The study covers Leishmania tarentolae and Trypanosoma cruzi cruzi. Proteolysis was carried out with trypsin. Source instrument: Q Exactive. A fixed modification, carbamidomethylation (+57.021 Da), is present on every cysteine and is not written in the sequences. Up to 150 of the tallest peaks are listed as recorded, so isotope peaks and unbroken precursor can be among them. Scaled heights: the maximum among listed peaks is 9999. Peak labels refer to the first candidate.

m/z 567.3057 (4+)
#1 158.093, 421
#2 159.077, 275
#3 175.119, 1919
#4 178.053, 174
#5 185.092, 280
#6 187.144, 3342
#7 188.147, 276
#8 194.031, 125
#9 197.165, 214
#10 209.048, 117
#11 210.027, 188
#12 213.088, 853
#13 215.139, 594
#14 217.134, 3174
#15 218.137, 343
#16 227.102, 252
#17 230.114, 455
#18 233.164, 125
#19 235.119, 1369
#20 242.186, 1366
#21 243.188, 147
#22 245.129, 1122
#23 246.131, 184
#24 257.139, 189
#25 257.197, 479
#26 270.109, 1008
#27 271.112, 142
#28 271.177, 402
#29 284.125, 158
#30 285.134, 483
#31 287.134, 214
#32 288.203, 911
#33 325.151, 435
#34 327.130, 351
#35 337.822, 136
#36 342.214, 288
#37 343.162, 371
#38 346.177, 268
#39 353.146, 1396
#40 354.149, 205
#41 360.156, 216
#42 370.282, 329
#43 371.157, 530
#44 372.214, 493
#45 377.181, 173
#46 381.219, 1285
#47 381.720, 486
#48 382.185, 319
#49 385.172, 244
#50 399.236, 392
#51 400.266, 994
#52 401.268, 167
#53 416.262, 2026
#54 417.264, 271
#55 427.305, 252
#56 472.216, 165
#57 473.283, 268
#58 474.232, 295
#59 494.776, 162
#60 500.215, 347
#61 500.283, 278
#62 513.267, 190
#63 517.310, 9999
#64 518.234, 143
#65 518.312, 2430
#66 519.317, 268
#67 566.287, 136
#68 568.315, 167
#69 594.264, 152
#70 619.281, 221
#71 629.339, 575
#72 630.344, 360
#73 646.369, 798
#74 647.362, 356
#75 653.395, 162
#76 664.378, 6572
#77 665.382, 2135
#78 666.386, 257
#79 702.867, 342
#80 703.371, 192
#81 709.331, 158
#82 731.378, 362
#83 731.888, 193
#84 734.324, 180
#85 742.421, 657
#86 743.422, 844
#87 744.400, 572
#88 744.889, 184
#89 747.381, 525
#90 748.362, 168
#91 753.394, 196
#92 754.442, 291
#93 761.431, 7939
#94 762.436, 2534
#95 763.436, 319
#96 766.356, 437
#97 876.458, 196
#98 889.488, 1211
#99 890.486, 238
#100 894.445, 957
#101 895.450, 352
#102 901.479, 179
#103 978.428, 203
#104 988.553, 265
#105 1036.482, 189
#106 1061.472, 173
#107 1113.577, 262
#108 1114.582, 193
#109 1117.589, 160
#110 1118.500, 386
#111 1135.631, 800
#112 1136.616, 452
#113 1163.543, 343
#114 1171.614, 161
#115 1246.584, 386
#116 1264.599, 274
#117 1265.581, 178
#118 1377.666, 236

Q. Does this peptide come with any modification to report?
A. Nope.

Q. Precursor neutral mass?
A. From (m/z − 1.00728) × 4 we get 2265.194 Da.

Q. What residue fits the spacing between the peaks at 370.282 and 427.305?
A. The spacing of 57.023 matches glycine (G), whose residue mass is 57.021.

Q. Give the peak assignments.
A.
  175.119 y(1)
  288.203 y(2)
  416.262 y(3)
  517.310 y(4)
  664.378 y(5)
  761.431 y(6)
  381.219 y(6)^2
  242.186 b(2)
  370.282 b(3)
  427.305 b(4)
  653.395 b(6)
  754.442 b(7)
  988.553 b(9)
  1135.631 b(10)
  702.867 b(13)^2
  753.394 b(14)^2
  158.093 y(1)-17
  271.177 y(2)-17
  399.236 y(3)-17
  500.283 y(4)-17
  646.369 y(5)-18
  743.422 y(6)-18
  744.400 y(6)-17
  372.214 y(6)-18^2
  1113.577 y(10)-18
  159.077 internal GT
  185.092 internal PD-28
  213.088 internal PD
  217.134 internal FP-28
  227.102 internal PE
  230.114 internal TQ
  235.119 internal PH
  245.129 internal FP
  257.139 internal HF-28
  257.197 internal KK
  270.109 internal PDG
  284.125 internal GPE
  285.134 internal HF
  346.177 internal TPF
  360.156 internal FPD
  371.157 internal PDGT
  377.181 internal FTQ
  382.185 internal PHF
  385.172 internal GPET
  474.232 internal PFTQ
  594.264 internal PHFPD
  709.331 internal PETPHF
  218.137 internal FP-28 M+1
  243.188 b(2) M+1
  246.131 internal FP M+1
  271.112 internal PDG M+1
  381.720 y(6)^2 M+1
  417.264 y(3) M+1
  518.312 y(4) M+1
  519.317 y(4) M+2
  665.382 y(5) M+1
  666.386 y(5) M+2
  703.371 b(13)^2 M+1
  762.436 y(6) M+1
  763.436 y(6) M+2
  1114.582 y(10)-18 M+1

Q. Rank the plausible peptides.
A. IKKGPETPHFPDGTPFTQIR [almost certain]

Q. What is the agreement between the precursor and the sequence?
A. From the calculated m/z, 567.3049, an error of +1.4 ppm follows.

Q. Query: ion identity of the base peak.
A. m/z 517.310: y(4), the last 4 residues (TQIR), charge 1+.

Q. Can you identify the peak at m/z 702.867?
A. m/z: 702.867 | Ion: b(13)^2 | Description: the first 13 residues (IKKGPETPHFPDG), charge 2+

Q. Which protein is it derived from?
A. Uncharacterized protein (LtaPh_3205800, A0A640KQT1, Leishmania tarentolae), residues 94 to 113.